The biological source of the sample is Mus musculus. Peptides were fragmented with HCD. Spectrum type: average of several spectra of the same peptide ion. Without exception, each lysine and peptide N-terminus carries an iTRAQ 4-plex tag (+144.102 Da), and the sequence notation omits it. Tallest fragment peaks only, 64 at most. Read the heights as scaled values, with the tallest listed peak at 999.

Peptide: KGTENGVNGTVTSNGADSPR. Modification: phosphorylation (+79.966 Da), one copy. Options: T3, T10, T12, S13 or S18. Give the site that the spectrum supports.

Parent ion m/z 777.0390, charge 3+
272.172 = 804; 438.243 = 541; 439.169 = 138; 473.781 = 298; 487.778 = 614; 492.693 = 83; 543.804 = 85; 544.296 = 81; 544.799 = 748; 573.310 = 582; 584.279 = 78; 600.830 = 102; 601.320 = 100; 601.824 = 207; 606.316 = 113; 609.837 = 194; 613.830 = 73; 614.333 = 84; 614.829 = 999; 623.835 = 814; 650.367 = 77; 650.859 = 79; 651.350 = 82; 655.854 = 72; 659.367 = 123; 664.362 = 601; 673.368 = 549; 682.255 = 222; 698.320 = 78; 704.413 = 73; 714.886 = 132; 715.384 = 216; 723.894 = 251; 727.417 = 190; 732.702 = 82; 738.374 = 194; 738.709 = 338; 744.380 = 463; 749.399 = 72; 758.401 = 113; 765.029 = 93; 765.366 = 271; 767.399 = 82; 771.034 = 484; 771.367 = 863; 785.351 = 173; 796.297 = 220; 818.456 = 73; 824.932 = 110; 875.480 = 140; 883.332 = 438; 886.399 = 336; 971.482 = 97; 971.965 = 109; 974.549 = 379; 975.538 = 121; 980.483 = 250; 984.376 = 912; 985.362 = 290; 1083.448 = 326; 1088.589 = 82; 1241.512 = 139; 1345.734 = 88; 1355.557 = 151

So it is S18: KGTENGVNGTVTSNGADS[Phospho]PR. The observation of y3 at 439.169, y6 at 682.255 and y7 at 796.297 is consistent with S18 and inconsistent with S13. The assignment to S18 agrees with y6 at 682.255, b12^2 at 723.894 and y8 at 883.332, while the assignment to T12 does not. Modification at S18 explains b10^2 at 623.835, b11^2 at 673.368 and y9 at 984.376; modification at T10 does not.

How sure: 99%
Peak labels:
mz,ion
272.172,y2
439.169,y3
682.255,y6
796.297,y7
883.332,y8
984.376,y9
492.693,y9^2
1083.448,y10
1241.512,y12
1355.557,y13
704.413,b4
818.456,b5
875.480,b6
438.243,b6^2
974.549,b7
487.778,b7^2
1088.589,b8
544.799,b8^2
573.310,b9^2
623.835,b10^2
1345.734,b11
673.368,b11^2
723.894,b12^2
584.279,y6-H3PO4
698.320,y7-H3PO4
785.351,y8-H3PO4
886.399,y9-H3PO4
614.829,b10-H2O^2
664.362,b11-H2O^2
714.886,b12-H2O^2
715.384,b12-NH3^2
758.401,b13-H2O^2
980.483,b18-H3PO4^2
744.380,precursor-H3PO4^3
771.034,precursor-H2O^3
771.367,precursor-NH3^3
975.538,b7 iso1